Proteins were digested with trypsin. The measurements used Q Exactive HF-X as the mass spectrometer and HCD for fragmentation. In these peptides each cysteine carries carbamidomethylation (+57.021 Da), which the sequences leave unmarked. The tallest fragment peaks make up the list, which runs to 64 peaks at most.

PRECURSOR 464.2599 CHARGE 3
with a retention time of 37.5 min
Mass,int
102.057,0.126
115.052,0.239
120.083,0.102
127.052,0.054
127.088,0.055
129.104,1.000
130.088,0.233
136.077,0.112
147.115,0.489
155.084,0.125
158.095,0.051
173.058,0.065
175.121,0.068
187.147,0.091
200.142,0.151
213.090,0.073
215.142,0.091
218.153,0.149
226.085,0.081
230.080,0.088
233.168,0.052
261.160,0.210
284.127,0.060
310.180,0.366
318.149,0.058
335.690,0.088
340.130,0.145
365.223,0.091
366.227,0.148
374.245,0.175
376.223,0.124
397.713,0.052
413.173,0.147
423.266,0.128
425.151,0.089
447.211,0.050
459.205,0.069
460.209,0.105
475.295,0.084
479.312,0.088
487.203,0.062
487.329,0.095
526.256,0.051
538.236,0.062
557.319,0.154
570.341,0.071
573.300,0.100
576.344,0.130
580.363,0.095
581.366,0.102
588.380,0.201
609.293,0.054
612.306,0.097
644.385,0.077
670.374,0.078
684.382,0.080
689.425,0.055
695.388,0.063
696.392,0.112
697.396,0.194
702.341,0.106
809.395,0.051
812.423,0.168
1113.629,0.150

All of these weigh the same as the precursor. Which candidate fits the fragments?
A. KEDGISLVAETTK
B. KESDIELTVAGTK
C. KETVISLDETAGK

B, KESDIELTVAGTK. Per candidate, the matched b and y ions number 1 for A, 7 for B and 2 for C.

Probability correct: 99%
Fragment ions: 102.057 [imm E], 129.104 [y1-H2O], 130.088 [y1-NH3], 147.115 [y1], 376.223 [y4], 460.209 [b4], 475.295 [y5], 573.300 [b5], 576.344 [y6], 689.425 [y7], 702.341 [b6]